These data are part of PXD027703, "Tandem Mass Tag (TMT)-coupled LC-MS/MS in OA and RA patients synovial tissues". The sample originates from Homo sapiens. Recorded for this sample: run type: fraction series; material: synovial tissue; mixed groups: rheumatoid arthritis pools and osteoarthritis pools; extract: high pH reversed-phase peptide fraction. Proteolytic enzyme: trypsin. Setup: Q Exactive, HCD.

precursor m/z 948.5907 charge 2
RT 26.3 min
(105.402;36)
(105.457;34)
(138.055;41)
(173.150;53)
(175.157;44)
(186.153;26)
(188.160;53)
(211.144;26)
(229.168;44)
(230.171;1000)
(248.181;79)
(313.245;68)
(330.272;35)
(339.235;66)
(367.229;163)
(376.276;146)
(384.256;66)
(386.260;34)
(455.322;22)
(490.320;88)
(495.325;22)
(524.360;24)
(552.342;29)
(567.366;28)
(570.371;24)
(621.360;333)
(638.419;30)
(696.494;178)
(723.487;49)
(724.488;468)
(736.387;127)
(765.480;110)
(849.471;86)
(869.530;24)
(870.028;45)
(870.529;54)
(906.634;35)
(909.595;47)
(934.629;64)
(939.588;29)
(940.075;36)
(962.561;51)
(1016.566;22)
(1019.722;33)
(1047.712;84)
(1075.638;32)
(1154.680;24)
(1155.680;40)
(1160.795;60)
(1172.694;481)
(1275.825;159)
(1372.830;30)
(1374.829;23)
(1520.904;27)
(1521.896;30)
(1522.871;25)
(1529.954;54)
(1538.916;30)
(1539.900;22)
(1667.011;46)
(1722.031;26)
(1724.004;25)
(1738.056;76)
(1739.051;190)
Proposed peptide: (tmt)-HK(tmt)PLLIDMNK(tmt)
Match confidence: 0.99
Mods: a TMT 6/10/11-plex tag on the N-terminus, a TMT 6/10/11-plex tag on K2 and a TMT 6/10/11-plex tag on K10; Monoisotopic mass: 1895.1635 Da; Bond coverage: 9 of 9; Measured neutral mass: 1895.167 Da; Order taken from the database: none
Peak labels: [(211.14, "PL internal"), (230.17, "cleaved tag"), (339.24, "a1"), (367.23, "b1"), (376.28, "y1"), (455.32, "K(tmt)P internal"), (490.32, "y2"), (524.36, "b5(2+)"), (552.34, "PLLID internal"), (621.36, "y3"), (638.42, "b7(2+)"), (696.49, "a2"), (724.49, "b2"), (736.39, "y4"), (765.48, "y9(2+)"), (849.47, "y5"), (906.63, "a4"), (934.63, "b4"), (939.59, "precursor-H2O(2+)"), (940.08, "precursor-NH3(2+)"), (962.56, "y6"), (1019.72, "a5"), (1047.71, "b5"), (1075.64, "y7"), (1154.68, "y8-H2O"), (1160.80, "b6"), (1172.69, "y8"), (1275.83, "b7"), (1520.90, "b9"), (1521.90, "b9 isotope"), (1529.95, "y9")]